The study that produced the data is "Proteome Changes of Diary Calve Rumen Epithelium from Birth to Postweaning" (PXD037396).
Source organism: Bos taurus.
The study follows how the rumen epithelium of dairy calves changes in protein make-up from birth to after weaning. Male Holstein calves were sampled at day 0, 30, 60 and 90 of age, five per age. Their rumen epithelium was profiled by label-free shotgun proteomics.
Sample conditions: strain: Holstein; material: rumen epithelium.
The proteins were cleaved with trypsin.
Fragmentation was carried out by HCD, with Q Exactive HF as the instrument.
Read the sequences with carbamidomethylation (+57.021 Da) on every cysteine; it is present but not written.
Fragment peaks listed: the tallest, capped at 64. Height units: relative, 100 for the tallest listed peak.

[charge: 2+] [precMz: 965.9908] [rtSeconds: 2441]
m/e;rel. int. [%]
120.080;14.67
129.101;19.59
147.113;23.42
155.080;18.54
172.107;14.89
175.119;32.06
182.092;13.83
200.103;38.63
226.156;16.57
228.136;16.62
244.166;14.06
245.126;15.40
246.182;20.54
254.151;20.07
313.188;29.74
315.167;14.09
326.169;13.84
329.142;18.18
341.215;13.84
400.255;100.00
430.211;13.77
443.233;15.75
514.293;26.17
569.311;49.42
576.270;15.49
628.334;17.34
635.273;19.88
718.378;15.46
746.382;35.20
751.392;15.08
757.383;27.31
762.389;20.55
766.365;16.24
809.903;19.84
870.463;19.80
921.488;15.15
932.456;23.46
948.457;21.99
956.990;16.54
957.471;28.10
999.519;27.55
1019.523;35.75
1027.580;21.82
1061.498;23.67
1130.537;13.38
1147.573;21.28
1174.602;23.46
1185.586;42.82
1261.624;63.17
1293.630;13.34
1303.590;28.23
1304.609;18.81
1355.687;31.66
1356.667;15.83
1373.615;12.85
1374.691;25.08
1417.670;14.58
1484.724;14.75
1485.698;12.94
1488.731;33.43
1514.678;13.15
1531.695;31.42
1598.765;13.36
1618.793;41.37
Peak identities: 147.113 = y(1) +K | 246.182 = y(2) +V | 400.255 = y(4) +PG | 514.293 = y(5) +N | 628.334 = y(6) +N | 757.383 = y(7) +E | 870.463 = y(8) +I | 999.519 = y(9) +E | 1185.586 = y(10) +W | 1355.687 = y(12) +GL | 1484.724 = y(13) +E | 1598.765 = y(14) +N | 576.270 = b(5) | 746.382 = b(7) +GL | 932.456 = b(8) +W | 1061.498 = b(9) +E | 1174.602 = b(10) +I | 1417.670 = b(12) +EN | 1531.695 = b(13) +N | 766.365 = b(13)(2+) | 129.101 = y(1)-H2O | 430.211 = b(4)-NH3 | 1514.678 = b(13)-NH3 | 956.990 = prec-H2O(2+) | 957.471 = prec-NH3(2+) | 155.080 = internal-PG | 254.151 = internal-PGV | 120.080 = imm(F)
Peptide: KGFNEGLWEIENNPGVK
Posterior probability: 99%
Other contenders: none in contention
Molecular formula: C87H131N23O27
Precursor error: +4.4 ppm